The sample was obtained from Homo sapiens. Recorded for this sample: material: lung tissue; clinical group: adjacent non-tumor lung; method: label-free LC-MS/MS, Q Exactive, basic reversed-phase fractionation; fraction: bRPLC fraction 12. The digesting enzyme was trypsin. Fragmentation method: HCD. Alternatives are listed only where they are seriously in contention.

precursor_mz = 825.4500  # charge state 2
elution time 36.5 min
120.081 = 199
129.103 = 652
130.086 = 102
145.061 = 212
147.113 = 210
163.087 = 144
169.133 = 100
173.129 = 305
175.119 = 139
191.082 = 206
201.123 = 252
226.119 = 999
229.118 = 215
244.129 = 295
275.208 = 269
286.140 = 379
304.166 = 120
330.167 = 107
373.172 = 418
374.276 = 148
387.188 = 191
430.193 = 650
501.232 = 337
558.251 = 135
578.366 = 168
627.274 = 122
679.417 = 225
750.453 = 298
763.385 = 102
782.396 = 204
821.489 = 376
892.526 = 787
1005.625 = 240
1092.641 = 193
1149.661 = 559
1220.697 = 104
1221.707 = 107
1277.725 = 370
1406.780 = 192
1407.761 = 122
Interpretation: (+43.01)-TVEGAGSIAAATGFVKK
Estimated confidence: 99%
Mods: carbamylation on the N-terminus | Elemental formula: C72H120N20O24 | Theoretical neutral mass: 1648.8784 Da | Mass error: +4.2 ppm | Intensity explained: 84% | Protein's organism: Homo sapiens | Observed mass: 1648.885 Da
Ion assignments: immonium F at 120.08 | y1-H2O at 129.10 | y1-NH3 at 130.09 | b1 at 145.06 | y1 at 147.11 | int. SI-CO at 173.13 | int. SI at 201.12 | b2-H2O at 226.12 | int. VE at 229.12 | b2 at 244.13 | y2 at 275.21 | int. VEG at 286.14 | int. GFV at 304.17 | b3 at 373.17 | y3 at 374.28 | b4 at 430.19 | b5 at 501.23 | b6 at 558.25 | y5 at 578.37 | b7-H2O at 627.27 | y6 at 679.42 | y7 at 750.45 | y8 at 821.49 | y9 at 892.53 | y11 at 1092.64 | y12 at 1149.66 | y13 at 1220.70 | y13 isotope at 1221.71 | y14 at 1277.73